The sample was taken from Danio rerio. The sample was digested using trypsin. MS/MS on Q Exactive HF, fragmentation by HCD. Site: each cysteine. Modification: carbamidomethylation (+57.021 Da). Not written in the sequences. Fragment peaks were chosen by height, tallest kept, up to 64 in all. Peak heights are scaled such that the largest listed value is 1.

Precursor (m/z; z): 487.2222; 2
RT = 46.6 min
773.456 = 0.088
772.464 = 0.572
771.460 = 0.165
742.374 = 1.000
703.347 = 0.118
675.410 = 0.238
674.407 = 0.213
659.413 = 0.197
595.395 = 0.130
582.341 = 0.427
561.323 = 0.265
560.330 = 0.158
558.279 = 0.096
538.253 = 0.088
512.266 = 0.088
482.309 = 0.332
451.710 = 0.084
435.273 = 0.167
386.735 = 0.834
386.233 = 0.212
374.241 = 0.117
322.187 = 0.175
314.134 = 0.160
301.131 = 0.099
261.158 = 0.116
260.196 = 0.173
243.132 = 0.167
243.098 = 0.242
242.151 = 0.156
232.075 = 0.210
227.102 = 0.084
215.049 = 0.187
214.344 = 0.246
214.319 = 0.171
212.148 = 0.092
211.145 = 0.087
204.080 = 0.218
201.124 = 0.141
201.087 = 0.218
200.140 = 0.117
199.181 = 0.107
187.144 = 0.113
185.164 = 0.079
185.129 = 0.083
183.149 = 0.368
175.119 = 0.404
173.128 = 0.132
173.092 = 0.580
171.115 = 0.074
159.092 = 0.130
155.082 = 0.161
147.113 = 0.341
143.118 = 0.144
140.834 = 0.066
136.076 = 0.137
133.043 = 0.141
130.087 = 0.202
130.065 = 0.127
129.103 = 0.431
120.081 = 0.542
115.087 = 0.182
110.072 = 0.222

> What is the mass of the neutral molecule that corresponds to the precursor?
972.430 Da, found by subtracting 1.00728 from the m/z and multiplying the difference by 2.

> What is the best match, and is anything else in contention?
ACCFLFR - 0.99

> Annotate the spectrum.
y1 at 175.119, y2 at 322.187, y3 at 435.273, y4 at 582.341, y5 at 742.374, y6^2 at 451.710, b2 at 232.075, a2 at 204.080, immonium F at 120.081, immonium C(cam) at 133.043